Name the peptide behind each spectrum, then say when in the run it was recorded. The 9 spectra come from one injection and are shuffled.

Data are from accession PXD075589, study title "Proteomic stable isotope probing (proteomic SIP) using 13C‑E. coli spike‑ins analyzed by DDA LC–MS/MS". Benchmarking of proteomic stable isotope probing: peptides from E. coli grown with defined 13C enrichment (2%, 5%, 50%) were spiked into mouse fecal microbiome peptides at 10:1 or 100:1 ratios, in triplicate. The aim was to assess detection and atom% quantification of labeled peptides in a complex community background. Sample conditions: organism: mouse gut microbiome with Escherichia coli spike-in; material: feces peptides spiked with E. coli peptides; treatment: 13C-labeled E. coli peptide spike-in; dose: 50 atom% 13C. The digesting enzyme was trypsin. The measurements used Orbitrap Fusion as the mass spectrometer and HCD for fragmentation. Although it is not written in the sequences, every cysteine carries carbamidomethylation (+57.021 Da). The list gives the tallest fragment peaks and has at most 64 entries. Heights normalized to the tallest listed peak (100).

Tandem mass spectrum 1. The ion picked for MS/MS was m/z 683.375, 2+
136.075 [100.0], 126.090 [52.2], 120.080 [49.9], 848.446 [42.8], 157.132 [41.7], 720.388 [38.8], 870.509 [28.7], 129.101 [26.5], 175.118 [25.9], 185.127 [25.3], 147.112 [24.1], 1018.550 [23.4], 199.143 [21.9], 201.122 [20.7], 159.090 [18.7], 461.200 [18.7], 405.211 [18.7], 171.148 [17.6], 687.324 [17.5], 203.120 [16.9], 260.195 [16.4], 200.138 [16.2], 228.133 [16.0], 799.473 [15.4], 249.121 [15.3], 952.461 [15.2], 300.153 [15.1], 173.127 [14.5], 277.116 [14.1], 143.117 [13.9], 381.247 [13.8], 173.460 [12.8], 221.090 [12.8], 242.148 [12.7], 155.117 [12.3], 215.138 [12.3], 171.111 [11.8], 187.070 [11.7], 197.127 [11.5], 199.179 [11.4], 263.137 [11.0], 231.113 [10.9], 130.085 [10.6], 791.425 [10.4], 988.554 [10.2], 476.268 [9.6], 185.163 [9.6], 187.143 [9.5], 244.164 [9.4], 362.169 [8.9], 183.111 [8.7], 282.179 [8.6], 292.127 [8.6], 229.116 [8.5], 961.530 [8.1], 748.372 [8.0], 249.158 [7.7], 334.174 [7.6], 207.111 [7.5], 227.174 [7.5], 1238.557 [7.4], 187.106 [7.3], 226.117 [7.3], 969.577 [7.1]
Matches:
- ALYGIGAPFTDLK (0.99)
Fragment annotation: 147.112 y1, 260.195 y2, 476.268 y4, 720.388 y6, 791.425 y7, 848.446 y8, 961.530 y9, 1018.550 y10, 185.127 b2, 405.211 b4, 129.101 y1-H2O, 130.085 y1-NH3, 157.132 a2, 226.117 GAP internal, 228.133 GIG internal, 242.148 IGA internal, 334.174 LYG internal, 461.200 PFTD internal, 120.080 F immonium, 136.075 Y immonium
Eluted at 64.6 min

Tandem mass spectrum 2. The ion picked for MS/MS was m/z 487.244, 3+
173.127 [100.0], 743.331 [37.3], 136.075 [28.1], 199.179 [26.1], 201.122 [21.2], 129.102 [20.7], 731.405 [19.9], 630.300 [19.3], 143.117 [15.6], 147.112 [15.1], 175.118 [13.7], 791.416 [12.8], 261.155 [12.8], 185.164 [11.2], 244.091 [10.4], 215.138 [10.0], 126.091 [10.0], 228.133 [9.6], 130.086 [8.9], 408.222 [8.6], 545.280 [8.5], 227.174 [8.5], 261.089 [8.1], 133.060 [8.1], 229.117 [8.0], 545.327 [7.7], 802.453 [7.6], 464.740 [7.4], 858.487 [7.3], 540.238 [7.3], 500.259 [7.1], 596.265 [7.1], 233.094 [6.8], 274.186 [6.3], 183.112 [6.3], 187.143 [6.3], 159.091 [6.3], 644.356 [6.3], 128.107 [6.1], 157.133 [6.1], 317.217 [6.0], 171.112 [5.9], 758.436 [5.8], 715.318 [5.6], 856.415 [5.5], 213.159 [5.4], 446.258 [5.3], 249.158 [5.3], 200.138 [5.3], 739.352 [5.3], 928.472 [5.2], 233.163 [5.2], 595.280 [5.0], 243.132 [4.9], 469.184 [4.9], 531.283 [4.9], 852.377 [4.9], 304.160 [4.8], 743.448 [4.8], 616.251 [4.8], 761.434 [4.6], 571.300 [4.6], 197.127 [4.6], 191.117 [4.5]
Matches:
- SIMEAHFVHFNK (0.99)
Fragment annotation: 147.112 y1, 261.155 y2, 408.222 y3, 545.280 y4, 791.416 y6, 928.472 y7, 464.740 y7++, 500.259 y8++, 630.300 y10++, 201.122 b2, 129.102 y1-H2O, 130.086 y1-NH3, 183.112 b2-H2O, 173.127 a2, 469.184 MEAH internal
Eluted at 32.2 min

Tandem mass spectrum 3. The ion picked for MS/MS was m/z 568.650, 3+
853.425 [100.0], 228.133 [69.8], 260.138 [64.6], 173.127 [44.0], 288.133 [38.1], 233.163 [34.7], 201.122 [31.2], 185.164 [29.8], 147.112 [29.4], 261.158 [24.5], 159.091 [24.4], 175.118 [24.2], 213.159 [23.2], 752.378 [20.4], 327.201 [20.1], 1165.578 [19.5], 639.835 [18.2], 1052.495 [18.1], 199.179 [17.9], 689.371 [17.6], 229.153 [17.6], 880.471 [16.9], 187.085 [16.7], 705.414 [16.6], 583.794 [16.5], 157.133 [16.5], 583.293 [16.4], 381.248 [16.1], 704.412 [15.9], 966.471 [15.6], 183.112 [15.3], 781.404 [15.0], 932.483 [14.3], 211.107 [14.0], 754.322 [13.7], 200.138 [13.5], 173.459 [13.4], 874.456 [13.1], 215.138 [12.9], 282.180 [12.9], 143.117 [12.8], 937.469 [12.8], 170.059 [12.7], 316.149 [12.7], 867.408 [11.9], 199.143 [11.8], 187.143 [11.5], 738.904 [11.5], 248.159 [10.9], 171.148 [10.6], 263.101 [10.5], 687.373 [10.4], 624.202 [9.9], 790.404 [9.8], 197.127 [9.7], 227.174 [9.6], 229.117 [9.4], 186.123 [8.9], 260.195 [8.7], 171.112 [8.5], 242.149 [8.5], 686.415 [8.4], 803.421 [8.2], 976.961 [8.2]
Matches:
- LNVVILDFDDEKKR (0.99)
Fragment annotation: 175.118 y1, 790.404 y6, 937.469 y7, 1052.495 y8, 1165.578 y9, 583.293 y9++, 639.835 y10++, 689.371 y11++, 738.904 y12++, 228.133 b2, 327.201 b3, 211.107 b2-NH3, 200.138 a2, 583.794 y9++ isotope
Eluted at 47.0 min

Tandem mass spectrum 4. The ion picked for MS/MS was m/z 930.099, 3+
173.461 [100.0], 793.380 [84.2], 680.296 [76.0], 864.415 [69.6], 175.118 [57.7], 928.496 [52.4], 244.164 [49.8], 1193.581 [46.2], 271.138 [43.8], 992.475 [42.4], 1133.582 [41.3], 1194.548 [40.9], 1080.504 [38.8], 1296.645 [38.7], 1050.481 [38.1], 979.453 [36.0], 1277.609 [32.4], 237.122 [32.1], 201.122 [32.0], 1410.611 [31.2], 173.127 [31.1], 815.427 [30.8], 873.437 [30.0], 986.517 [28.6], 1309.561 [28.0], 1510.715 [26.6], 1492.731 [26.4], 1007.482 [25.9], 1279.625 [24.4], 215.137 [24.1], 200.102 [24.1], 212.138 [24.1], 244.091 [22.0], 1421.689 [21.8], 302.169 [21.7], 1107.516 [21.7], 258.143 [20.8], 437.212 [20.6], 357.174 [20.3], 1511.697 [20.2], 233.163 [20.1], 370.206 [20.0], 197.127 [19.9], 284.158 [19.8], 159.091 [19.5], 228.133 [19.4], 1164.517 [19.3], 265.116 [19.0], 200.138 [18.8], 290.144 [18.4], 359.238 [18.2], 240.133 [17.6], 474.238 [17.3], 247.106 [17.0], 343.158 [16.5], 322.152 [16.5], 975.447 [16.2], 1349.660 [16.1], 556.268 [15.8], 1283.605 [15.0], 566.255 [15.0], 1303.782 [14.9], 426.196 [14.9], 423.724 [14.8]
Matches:
- YTEGTYHVVNLTTDSDQALNEFDR (0.99)
Fragment annotation: 175.118 y1, 290.144 y2, 437.212 y3, 566.255 y4, 680.296 y5, 793.380 y6, 864.415 y7, 992.475 y8, 1309.561 y11, 1410.611 y12, 265.116 b2, 1050.481 b9, 1164.517 b10, 1277.609 b11, 975.447 y8-NH3, 247.106 b2-H2O, 237.122 a2, 357.174 LNE internal
Eluted at 58.2 min

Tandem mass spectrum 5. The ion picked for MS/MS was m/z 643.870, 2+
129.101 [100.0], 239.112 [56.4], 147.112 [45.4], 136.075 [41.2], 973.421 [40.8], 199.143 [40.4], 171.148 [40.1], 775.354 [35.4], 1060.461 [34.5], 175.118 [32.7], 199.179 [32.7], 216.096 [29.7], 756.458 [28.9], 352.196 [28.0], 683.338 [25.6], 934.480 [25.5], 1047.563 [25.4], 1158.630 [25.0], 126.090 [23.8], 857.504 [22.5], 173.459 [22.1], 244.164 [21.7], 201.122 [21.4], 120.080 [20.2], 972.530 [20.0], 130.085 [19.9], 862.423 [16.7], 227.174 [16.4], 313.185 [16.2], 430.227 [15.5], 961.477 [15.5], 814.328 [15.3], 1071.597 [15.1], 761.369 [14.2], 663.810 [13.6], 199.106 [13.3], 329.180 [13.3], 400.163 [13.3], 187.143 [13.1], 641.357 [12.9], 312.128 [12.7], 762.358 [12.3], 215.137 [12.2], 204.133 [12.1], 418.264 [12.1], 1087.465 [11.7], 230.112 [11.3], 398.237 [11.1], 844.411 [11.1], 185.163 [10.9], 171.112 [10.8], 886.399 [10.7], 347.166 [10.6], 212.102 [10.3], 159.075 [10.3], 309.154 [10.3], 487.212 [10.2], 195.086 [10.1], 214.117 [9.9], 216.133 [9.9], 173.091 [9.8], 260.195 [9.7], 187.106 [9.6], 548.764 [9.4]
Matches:
- KSVDTPLQTGIK (0.99)
Fragment annotation: 147.112 y1, 260.195 y2, 418.264 y4, 756.458 y7, 857.504 y8, 972.530 y9, 1071.597 y10, 1158.630 y11, 216.133 b2, 430.227 b4, 129.101 y1-H2O, 130.085 y1-NH3, 199.106 b2-NH3
Eluted at 17.6 min

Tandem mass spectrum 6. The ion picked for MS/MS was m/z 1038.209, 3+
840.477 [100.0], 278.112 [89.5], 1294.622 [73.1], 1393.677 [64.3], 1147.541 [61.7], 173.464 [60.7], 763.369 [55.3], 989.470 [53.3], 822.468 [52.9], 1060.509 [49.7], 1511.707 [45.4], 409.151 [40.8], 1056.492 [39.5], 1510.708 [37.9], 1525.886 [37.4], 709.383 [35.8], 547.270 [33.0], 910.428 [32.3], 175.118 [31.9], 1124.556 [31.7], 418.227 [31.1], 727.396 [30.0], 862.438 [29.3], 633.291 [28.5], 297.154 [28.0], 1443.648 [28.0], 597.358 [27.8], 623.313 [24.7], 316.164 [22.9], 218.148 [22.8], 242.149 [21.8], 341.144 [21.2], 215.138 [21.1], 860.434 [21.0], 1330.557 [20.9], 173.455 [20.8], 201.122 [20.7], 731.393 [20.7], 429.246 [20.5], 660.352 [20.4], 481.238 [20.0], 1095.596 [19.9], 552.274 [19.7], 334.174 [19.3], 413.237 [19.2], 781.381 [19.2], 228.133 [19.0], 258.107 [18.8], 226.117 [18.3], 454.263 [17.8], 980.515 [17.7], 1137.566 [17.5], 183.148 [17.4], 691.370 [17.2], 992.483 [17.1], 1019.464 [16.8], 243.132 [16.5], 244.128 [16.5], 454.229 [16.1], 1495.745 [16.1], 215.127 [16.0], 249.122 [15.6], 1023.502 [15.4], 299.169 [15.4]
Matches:
- AATPITTALPASPGAAAGTVVFSAEEAIEEAAK (0.99)
Fragment annotation: 218.148 y2, 418.227 y4, 547.270 y5, 660.352 y6, 731.393 y7, 860.434 y8, 989.470 y9, 1060.509 y10, 1147.541 y11, 1294.622 y12, 1393.677 y13, 244.128 b3, 454.263 b5, 727.396 b8, 840.477 b9, 1095.596 b12, 201.122 y2-NH3, 226.117 b3-H2O, 709.383 b8-H2O, 822.468 b9-H2O, 297.154 PGAA internal, 316.164 VFS-H2O internal, 334.174 VFS internal, 413.237 TPIT internal, 481.238 PASPGA internal, 597.358 PITTAL internal
Eluted at 80.2 min

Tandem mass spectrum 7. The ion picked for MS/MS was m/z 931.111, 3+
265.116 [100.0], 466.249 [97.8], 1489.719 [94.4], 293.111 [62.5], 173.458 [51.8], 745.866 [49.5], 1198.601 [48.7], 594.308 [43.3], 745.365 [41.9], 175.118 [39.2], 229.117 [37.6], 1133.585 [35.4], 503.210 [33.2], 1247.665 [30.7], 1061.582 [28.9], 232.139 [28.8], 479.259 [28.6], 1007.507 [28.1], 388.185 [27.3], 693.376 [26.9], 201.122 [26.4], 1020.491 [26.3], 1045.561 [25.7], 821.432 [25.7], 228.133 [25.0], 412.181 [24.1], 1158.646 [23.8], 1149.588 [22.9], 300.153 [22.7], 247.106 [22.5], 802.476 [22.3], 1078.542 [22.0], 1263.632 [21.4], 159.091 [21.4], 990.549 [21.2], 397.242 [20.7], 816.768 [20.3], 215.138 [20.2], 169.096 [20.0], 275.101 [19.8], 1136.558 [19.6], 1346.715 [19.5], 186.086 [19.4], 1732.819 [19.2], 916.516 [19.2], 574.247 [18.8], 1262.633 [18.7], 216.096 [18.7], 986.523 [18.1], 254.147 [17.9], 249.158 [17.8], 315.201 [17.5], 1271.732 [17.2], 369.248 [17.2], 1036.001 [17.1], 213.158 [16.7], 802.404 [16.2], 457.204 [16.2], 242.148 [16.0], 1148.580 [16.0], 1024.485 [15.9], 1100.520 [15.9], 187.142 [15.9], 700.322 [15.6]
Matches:
- EYLDAEGFTYLPEGQAWQVQPHGR (0.99)
Fragment annotation: 175.118 y1, 232.139 y2, 466.249 y4, 594.308 y5, 693.376 y6, 821.432 y7, 1007.507 y8, 1078.542 y9, 1263.632 y11, 1489.719 y13, 745.365 y13++, 1036.001 y18++, 1100.520 y19++, 293.111 b2, 275.101 b2-H2O, 388.185 b3-H2O, 503.210 b4-H2O, 574.247 b5-H2O, 265.116 a2, 186.086 GQ internal, 201.122 LD-CO internal, 228.133 QV internal, 229.117 LD internal, 300.153 LDA internal, 412.181 FTY internal, 159.091 W immonium, 745.866 y13++ isotope
Eluted at 67.0 min

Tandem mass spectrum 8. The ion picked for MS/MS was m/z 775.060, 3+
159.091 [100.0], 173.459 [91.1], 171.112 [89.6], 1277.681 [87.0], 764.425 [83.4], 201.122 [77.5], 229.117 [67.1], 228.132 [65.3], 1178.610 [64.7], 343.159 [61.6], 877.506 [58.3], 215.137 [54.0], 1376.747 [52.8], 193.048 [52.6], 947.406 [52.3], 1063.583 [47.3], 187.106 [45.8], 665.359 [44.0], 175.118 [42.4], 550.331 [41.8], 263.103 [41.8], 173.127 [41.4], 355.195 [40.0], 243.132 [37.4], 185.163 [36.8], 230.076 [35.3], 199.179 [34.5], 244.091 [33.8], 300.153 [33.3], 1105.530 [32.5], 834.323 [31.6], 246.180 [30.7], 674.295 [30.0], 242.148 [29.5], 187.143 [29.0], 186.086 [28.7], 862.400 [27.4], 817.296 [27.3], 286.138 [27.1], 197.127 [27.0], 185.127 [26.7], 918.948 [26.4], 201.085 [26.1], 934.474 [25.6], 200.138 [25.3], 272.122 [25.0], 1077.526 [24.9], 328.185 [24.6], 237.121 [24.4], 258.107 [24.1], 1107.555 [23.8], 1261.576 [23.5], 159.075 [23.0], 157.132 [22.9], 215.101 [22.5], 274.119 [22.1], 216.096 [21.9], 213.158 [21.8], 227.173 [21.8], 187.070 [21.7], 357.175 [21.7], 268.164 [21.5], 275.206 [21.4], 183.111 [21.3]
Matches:
- LGGDDFDNIVVDWIVDQFKK (0.99)
Fragment annotation: 275.206 y2, 550.331 y4, 665.359 y5, 764.425 y6, 877.506 y7, 1063.583 y8, 1178.610 y9, 1277.681 y10, 1376.747 y11, 1105.530 y19++, 171.112 b2, 228.132 b3, 343.159 b4, 834.323 b8, 947.406 b9, 817.296 b8-NH3, 200.138 a3, 230.076 GGD internal, 328.185 IVD internal, 159.091 W immonium
Eluted at 83.4 min

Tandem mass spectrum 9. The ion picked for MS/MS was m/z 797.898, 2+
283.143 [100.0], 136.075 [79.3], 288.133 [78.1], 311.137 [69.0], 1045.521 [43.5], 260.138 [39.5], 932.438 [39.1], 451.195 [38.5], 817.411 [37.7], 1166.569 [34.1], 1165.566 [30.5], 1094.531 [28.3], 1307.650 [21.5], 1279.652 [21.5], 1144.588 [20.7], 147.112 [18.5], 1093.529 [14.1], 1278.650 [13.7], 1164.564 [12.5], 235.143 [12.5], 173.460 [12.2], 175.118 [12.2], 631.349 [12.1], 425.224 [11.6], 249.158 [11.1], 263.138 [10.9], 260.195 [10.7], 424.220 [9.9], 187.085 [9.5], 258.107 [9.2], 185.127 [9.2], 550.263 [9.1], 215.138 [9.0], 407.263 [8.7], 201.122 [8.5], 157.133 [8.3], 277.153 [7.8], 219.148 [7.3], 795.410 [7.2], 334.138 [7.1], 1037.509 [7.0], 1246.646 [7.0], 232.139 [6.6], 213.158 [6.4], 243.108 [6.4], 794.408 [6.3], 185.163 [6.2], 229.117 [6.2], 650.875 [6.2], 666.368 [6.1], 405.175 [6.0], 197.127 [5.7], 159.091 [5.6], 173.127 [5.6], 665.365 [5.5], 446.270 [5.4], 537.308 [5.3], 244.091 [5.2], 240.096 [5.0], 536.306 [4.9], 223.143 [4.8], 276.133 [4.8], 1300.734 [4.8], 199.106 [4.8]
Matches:
- TWYVIDGEGQTLGR (0.99)
Fragment annotation: 175.118 y1, 232.139 y2, 446.270 y4, 631.349 y6, 817.411 y8, 932.438 y9, 1045.521 y10, 1144.588 y11, 1307.650 y12, 288.133 b2, 451.195 b3, 550.263 b4, 260.138 a2, 185.163 VI-CO internal, 197.127 TL-H2O internal, 201.122 ID-CO internal, 213.158 VI internal, 215.138 TL internal, 229.117 ID internal, 235.143 YV-CO internal, 244.091 GEG internal, 263.138 YV internal, 136.075 Y immonium, 159.091 W immonium
Eluted at 52.6 min